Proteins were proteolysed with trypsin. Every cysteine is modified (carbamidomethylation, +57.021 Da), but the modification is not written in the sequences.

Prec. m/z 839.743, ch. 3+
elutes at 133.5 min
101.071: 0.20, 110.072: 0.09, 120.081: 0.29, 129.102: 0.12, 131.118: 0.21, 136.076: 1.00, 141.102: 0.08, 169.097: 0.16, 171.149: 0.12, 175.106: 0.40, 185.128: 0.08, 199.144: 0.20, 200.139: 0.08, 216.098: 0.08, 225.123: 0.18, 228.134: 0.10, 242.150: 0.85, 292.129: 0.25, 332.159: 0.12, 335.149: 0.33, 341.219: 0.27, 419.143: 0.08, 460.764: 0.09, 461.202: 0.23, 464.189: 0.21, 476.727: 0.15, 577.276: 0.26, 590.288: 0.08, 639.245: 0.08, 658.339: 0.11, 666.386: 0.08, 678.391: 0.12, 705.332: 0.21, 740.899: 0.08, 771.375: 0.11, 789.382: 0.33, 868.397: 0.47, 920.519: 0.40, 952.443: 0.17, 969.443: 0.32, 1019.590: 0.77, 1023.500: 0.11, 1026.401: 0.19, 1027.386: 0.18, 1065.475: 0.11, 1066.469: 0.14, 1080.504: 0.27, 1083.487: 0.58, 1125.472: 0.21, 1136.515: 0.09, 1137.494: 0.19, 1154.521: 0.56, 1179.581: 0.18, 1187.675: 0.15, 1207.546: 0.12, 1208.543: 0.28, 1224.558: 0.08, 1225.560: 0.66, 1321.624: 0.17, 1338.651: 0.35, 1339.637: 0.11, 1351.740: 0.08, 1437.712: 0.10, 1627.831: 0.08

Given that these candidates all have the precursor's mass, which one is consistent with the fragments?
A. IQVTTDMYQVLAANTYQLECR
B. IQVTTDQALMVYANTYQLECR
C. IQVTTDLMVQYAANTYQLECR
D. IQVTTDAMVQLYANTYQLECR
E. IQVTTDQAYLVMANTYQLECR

A, sequence IQVTTDMYQVLAANTYQLECR.

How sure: 99%
Peak labels:
imm(Q) 101.071
imm(Y) 136.076
internal-LA 185.128
internal-QV-CO 200.139
internal-NT 216.098
b2-NH3 225.123
internal-QV 228.134
b2 242.150
internal-YQ 292.129
y2 335.149
b3 341.219
y3 464.189
y4 577.276
b6 658.339
y5 705.332
b7-H2O 771.375
b7 789.382
y6 868.397
b8 952.443
y7 969.443
y8-H2O 1065.475
y8-NH3 1066.469
b9 1080.504
y8 1083.487
y9-H2O 1136.515
y9-NH3 1137.494
y9 1154.521
b10 1179.581
y10-H2O 1207.546
y10-NH3 1208.543
y10 1225.560
y11-NH3 1321.624
y11 1338.651
y12 1437.712
Apparently also in the isolation window: KGPAPLNLEVPAYEFTSDDVVVVG (3+), giving y2 175.106, b7 678.391, b9 920.519, b10 1019.590, b12 1187.675